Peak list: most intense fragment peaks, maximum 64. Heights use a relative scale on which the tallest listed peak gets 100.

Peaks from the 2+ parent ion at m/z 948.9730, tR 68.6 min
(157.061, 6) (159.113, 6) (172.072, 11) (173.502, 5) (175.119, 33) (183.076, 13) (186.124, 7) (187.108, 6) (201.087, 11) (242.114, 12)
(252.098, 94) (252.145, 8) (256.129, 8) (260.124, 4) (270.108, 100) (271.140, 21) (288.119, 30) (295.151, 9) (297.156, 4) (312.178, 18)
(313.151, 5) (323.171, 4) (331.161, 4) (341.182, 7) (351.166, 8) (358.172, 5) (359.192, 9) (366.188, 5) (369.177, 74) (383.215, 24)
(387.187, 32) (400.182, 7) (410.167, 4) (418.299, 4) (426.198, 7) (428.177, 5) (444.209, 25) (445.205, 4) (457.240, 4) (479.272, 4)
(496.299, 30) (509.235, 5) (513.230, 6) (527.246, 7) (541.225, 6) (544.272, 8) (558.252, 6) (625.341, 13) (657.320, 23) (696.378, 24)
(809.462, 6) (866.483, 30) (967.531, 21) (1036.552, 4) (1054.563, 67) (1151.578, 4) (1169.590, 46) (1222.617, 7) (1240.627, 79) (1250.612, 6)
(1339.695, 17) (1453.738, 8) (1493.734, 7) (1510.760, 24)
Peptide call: (+42.01)-ASSVGNVADSTGLAELAHR
Chance of being right: 0.99
Formula: C78H129N25O30
Theoretical neutral mass: 1895.9337 Da
Matched intensity: 80%
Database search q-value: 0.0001
Species: Rattus norvegicus
Measured neutral mass: 1895.931 Da
Residues whose order the peaks leave open: A1-S2
Identified fragments:
270.108  b3-H2O
1240.627  y12
369.177  b4-H2O
1054.563  y10
1169.590  y11
175.119  y1
387.187  b4
866.483  y8
288.119  b3
496.299  y4
444.209  b5
696.378  y6
1510.760  y15
383.215  y3
657.320  b7
271.140  int. VGN
967.531  y9
312.178  y2
1339.695  y13
625.341  y5
183.076  b2-H2O
201.087  b2
172.072  int. GN
295.151  y2-NH3
359.192  a4
1453.738  y14
426.198  b5-H2O
1493.734  y15-NH3
400.182  int. NVAD
1222.617  y12-H2O
558.252  b6
159.113  int. SV-CO
541.225  b6-NH3
809.462  y7
187.108  int. SV
358.172  int. SVGN
366.188  y3-NH3
260.124  a3
1036.552  y10-H2O
331.161  int. SSVG
479.272  y4-NH3
1151.578  y11-H2O

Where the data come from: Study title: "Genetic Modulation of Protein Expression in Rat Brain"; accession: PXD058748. The sample derives from Rattus norvegicus. Peptides were produced with trypsin as the protease. Spectra from Orbitrap Fusion, fragmentation method HCD.